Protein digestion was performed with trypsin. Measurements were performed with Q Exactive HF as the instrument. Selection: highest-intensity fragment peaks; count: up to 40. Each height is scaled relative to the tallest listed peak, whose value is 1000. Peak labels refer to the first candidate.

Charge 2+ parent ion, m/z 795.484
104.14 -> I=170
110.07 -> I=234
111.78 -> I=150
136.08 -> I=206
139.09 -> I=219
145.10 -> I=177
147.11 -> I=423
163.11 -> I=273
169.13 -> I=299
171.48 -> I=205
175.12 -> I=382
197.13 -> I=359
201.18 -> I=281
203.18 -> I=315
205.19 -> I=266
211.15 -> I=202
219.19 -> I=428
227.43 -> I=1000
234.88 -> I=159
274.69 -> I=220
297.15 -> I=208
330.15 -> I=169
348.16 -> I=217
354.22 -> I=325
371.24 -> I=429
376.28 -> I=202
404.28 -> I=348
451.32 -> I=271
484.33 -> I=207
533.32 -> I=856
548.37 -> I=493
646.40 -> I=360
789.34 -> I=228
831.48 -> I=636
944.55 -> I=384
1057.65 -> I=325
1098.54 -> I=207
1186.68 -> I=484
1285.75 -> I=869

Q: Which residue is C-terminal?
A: Arginine, written R.

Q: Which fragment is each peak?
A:
  175.12 y1 +R
  371.24 y3 +PV
  484.33 y4 +I
  831.48 y7 +PSY
  944.55 y8 +L
  1057.65 y9 +I
  1186.68 y10 +E
  404.28 b1 +[iTRAQ8plex]-V
  533.32 b2 +E
  646.40 b3 +I
  354.22 y3-NH3
  376.28 a1
  348.16 PSY internal
  136.08 Y immonium

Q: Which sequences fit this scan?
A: [iTRAQ8plex]-VEILPSYIPVR - secure

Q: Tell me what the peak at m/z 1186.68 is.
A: m/z: 1186.68 | Ion: y10 | Description: the last 10 residues (EILPSYIPVR), charge 1+

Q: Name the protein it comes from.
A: Gamma-tubulin complex component (TUBGCP4, A0A452EST4), residues 261 to 271.

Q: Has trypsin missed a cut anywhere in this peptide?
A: No site was missed.